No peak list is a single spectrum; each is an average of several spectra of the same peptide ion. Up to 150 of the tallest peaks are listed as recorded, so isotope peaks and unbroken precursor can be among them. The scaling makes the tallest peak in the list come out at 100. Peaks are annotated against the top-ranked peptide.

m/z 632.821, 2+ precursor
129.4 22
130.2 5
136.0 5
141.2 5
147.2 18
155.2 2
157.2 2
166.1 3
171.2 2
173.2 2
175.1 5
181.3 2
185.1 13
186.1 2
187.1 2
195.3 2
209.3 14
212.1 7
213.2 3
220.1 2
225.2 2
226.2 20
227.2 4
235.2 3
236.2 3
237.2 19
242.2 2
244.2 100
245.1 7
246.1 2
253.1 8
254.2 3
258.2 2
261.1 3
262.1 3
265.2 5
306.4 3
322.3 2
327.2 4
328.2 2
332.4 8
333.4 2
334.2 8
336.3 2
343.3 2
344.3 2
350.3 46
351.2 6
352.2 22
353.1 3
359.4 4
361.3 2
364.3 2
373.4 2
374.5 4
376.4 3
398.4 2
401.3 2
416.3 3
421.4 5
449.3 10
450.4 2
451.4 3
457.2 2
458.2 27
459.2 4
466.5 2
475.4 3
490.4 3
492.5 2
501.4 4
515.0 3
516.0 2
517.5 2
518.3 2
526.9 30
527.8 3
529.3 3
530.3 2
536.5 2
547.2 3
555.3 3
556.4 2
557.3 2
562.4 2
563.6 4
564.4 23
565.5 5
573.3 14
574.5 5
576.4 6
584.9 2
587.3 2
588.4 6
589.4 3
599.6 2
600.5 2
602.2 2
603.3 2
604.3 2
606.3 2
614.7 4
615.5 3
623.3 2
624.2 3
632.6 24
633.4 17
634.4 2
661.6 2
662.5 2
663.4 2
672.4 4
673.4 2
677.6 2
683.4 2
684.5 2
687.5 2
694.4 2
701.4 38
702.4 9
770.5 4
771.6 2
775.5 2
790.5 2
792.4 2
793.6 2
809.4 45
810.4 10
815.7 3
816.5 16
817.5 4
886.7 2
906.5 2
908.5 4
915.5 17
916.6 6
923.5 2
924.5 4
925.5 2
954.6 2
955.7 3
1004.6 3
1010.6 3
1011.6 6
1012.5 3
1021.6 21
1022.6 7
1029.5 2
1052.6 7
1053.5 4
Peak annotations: 244.2 (y2+), 350.3 (b3+), 701.4 (y6+), 526.9 (y9++), 458.2 (y8++), 564.4 (b5+), 1021.6 (b9+), 226.2 (y2-H2O+), 147.2 (y1+), 915.5 (y8+), 816.5 (y7+), 185.1 (a2+), 449.3 (b4+), 702.4 (y6+ M+1), 332.4 (b3-H2O+), 1052.6 (y9+), 1022.6 (b9+ M+1), 916.6 (y8+ M+1), 565.5 (b5+ M+1), 421.4 (a4+), 817.5 (y7+ M+1), 1053.5 (y9+ M+1), 490.4 (y4+), 1004.6 (b9-NH3+), 450.4 (b4+ M+1), 906.5 (b8+), 775.5 (b7+), 195.3 (b2-H2O+), 587.3 (y5-NH3+)
Assignment: IVHVDPNMDPK (confidence 99%)
Formula: C55H89N15O17S
Calculated mass: 1263.6282 Da
Explained intensity: 46%

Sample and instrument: The sample was sourced from Zea mays. Fragmentation | HCD. MS2 resolution: low (0.5 m/z tolerance).